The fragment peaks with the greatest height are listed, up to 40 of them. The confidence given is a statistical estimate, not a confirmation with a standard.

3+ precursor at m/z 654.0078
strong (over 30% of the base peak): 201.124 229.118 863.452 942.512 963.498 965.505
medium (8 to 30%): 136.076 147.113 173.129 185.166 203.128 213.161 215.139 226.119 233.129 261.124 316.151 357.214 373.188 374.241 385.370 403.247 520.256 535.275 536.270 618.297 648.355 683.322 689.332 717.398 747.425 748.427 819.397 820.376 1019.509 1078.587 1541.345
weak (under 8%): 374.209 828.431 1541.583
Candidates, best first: {"TVDDTPYLIPQFFYIK": "90%"}
Modified residues: none | Calculated monoisotopic mass: 1959.0030 Da | Backbone bonds with an ion: 5 of 15 | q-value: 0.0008 | Protein: Sugar ABC transporter substrate-binding protein (FUT82_05780, A0AAE6M7A2) | Neutral mass: 1959.002 Da
Labelled peaks: {"136.076": "immonium Y", "147.113": "y(1)", "173.129": "a(2)", "201.124": "b(2)", "316.151": "b(3)", "373.188": "internal PQF", "374.209": "internal PYL", "520.256": "internal PQFF", "683.322": "internal PQFFY", "717.398": "y(5)", "828.431": "y(6)-NH3", "942.512": "y(7)"}

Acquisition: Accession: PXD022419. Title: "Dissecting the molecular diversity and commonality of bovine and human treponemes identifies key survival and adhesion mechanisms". Sample details: organism: Treponema phagedenis; material: cell pellet. The peptides result from digestion with trypsin. Instrument = Q Exactive.